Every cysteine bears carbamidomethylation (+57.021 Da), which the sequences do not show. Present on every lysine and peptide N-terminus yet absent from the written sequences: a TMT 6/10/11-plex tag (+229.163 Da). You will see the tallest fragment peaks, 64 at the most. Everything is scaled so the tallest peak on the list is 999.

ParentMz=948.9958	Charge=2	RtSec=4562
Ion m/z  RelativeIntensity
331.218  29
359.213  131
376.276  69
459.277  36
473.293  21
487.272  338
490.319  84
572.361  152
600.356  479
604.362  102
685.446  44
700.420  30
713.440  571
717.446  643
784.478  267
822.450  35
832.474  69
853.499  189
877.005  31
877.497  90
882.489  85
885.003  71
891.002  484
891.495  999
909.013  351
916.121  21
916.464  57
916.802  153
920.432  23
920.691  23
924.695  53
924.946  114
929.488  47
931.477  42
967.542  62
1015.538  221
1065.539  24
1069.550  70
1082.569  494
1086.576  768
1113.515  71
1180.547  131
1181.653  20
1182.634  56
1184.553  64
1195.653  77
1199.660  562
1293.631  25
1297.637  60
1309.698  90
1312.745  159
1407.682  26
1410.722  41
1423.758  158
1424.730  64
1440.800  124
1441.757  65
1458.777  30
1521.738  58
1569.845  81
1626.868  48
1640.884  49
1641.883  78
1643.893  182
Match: EQIIAS(ph)NDLNNK
How sure: 99%
Modifications: phosphorylation on S6 | Error: +0.6 ppm | Share of listed intensity explained: 63%
Marked peaks:
  1086.576 y8-H3PO4
  717.446 y4
  713.440 b4
  1199.660 y9-H3PO4
  1082.569 b8-H3PO4
  600.356 b3
  487.272 b2
  784.478 b5
  1015.538 y7-H3PO4
  853.499 b6-H3PO4
  1312.745 y10-H3PO4
  572.361 a3
  359.213 b1
  1180.547 b8
  1440.800 y11-H3PO4
  604.362 y3
  1309.698 b10-H3PO4
  490.319 y2
  1195.653 b9-H3PO4
  1113.515 y7
  376.276 y1
  832.474 y5
  1184.553 y8
  967.542 b7-H3PO4
  1297.637 y9
  929.488 y6-NH3
  685.446 a4
  1410.722 y10
  459.277 a2
  700.420 y4-NH3
  331.218 a1
  1407.682 b10
  1293.631 b9
  473.293 y2-NH3

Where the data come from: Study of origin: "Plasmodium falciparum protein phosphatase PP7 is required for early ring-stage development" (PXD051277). Sample: Plasmodium falciparum 3D7. The sample: strain: 3D7 DiCre PP7-HA:loxP; material: schizonts (saponin-lysed parasite pellet); medium: RPMI 1640 with Albumax II in human erythrocytes; extract: SMOAC phosphopeptide enrichment, basic reversed-phase fractionation; tmt channels: vehicle (DMSO) vs rapamycin-induced PP7 disruption, 5 each; fraction: fraction 4. Enzyme used for proteolysis: trypsin. How were the spectra acquired? On Orbitrap Eclipse, using CID.